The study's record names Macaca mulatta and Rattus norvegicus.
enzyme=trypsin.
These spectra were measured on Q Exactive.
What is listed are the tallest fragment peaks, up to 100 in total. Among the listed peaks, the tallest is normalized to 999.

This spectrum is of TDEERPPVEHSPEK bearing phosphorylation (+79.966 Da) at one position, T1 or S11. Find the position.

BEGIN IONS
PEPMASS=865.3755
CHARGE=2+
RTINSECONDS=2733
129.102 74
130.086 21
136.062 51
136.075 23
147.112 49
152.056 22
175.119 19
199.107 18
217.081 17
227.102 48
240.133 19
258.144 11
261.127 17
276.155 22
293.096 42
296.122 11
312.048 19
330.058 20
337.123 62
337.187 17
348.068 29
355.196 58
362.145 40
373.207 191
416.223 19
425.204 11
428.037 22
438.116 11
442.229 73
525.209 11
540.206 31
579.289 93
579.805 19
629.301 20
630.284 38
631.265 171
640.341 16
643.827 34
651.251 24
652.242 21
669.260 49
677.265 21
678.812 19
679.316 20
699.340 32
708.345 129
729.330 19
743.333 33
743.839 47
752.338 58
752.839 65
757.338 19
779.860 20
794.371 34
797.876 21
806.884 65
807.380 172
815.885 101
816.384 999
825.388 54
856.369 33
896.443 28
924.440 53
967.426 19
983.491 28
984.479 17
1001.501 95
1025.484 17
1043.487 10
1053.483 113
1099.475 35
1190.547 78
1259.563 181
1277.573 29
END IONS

A fit to b5 at 631.265, b9 at 1053.483 and b10 at 1190.547 is obtained with S11 and not with T1. The site is S11, and the peptide is written TDEERPPVEHS[Phospho]PEK.

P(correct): 0.99
Peak annotations:
| m/z | ion |
|---|---|
| 129.102 | y1-H2O |
| 130.086 | y1-NH3 |
| 147.112 | y1 |
| 199.107 | internal PE-CO |
| 217.081 | b2 |
| 227.102 | internal PE |
| 258.144 | y2-H2O |
| 276.155 | y2 |
| 355.196 | y3-H2O |
| 373.207 | y3 |
| 442.229 | y4-H3PO4 |
| 540.206 | y4 |
| 579.289 | y5-H3PO4 |
| 630.284 | b11-H3PO4++ |
| 631.265 | b5 |
| 643.827 | y11-H3PO4++ |
| 677.265 | y5 |
| 678.812 | b12-H3PO4++ |
| 679.316 | b12-H3PO4++ iso1 |
| 743.333 | b13-H3PO4++ |
| 743.839 | b13-H3PO4++ iso1 |
| 757.338 | y12++ |
| 816.384 | precursor-H3PO4++ |
| 856.369 | precursor-H2O++ |
| 896.443 | a8 |
| 924.440 | b8 |
| 1001.501 | y9-H3PO4 |
| 1025.484 | a9 |
| 1053.483 | b9 |
| 1099.475 | y9 |
| 1190.547 | b10 |
| 1259.563 | b11-H3PO4 |